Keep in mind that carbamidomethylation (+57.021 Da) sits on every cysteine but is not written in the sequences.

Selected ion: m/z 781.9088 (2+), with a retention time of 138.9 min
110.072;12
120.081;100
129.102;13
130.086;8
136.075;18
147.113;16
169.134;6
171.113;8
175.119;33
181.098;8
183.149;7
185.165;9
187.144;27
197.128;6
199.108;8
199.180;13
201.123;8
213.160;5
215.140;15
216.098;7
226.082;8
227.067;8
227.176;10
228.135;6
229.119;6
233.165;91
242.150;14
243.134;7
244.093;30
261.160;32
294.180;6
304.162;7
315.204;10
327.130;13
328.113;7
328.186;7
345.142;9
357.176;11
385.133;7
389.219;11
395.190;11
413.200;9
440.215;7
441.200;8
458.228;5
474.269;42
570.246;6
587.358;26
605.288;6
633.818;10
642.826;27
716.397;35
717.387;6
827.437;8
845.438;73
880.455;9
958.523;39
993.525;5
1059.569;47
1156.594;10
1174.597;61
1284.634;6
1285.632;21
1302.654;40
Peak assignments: 175.12 = y1 +R, 304.16 = y2 +E, 474.27 = y4 +GL, 587.36 = y5 +I, 716.40 = y6 +E, 845.44 = y7 +E, 958.52 = y8 +I, 1059.57 = y9 +T, 1174.60 = y10 +D, 1302.65 = y11 +Q, 261.16 = b2 +FL, 389.22 = b3 +Q, 605.29 = b5 +DT, 1156.59 = y10-H2O, 1284.63 = y11-H2O, 1285.63 = y11-NH3, 642.83 = y11-H2O++, 233.17 = a2, 171.11 = int IG, 187.14 = int TI-CO, 197.13 = int TI-H2O, 215.14 = int TI, 216.10 = int QD-CO, 242.15 = int LQ, 243.13 = int IE, 244.09 = int QD, 327.13 = int QDT-H2O, 345.14 = int QDT, 357.18 = int LQD, 458.23 = int LQDT, 120.08 = Imm-F
Proposed peptide: FLQDTIEEIGLER (prob. 0.99)
Modifications: none
Monoisotopic mass: 1561.7988 Da
Matched intensity: 75%
Protein's organism: Caenorhabditis elegans
Measured neutral mass: 1561.803 Da

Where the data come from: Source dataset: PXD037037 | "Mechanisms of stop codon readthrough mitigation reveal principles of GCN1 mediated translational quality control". Species in the dataset: Caenorhabditis elegans and Homo sapiens. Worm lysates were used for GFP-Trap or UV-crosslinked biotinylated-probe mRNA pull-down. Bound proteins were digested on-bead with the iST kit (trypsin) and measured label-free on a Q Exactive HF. Protein cleavage by trypsin. The instrument was Q Exactive HF, and the fragmentation method was HCD.